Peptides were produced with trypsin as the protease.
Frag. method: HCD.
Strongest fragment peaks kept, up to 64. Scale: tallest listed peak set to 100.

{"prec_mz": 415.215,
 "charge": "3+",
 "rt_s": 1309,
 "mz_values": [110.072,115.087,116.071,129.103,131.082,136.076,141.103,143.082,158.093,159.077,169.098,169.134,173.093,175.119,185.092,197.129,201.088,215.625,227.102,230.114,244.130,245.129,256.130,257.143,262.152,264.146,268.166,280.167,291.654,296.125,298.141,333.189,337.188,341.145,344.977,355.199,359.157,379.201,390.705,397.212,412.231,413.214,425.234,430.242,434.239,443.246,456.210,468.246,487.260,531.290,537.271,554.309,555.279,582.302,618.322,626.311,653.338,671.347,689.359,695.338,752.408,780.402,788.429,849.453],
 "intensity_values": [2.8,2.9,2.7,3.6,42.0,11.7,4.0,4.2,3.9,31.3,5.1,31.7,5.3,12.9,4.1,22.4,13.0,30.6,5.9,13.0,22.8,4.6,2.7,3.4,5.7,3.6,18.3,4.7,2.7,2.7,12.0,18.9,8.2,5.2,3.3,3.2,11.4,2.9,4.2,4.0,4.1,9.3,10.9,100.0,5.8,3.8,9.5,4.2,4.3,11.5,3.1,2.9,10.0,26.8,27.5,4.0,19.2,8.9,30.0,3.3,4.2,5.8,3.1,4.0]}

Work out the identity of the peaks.
175.12 is y1 | 262.15 is y2 | 333.19 is y3 | 430.24 is y4 | 215.63 is y4^2 | 531.29 is y5 | 618.32 is y6 | 689.36 is y7 | 788.43 is y8 | 443.25 is y9^2 | 159.08 is b2 | 230.11 is b3 | 359.16 is b4 | 456.21 is b5 | 555.28 is b6 | 626.31 is b7 | 158.09 is y1-NH3 | 412.23 is y4-H2O | 413.21 is y4-NH3 | 257.14 is y5-H2O^2 | 671.35 is y7-H2O | 434.24 is y9-H2O^2 | 341.15 is b4-H2O | 537.27 is b6-H2O | 695.34 is b8-H2O | 131.08 is a2 | 115.09 is int(AA-CO) | 141.10 is int(PA-CO) | 143.08 is int(AA) | 169.10 is int(PA) | 169.13 is int(PV-CO) | 173.09 is int(AE-CO) | 197.13 is int(PV) | 201.09 is int(AE) | 227.10 is int(EP) | 256.13 is int(PAS) | 268.17 is int(PVA) | 298.14 is int(AEP) | 355.20 is int(PVAS) | 397.21 is int(AEPV)

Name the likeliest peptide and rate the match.
SAAEPVASTPASR (confident)

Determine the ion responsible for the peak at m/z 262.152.
m/z 262.152 = y2; the last 2 residues (SR), charge 1+.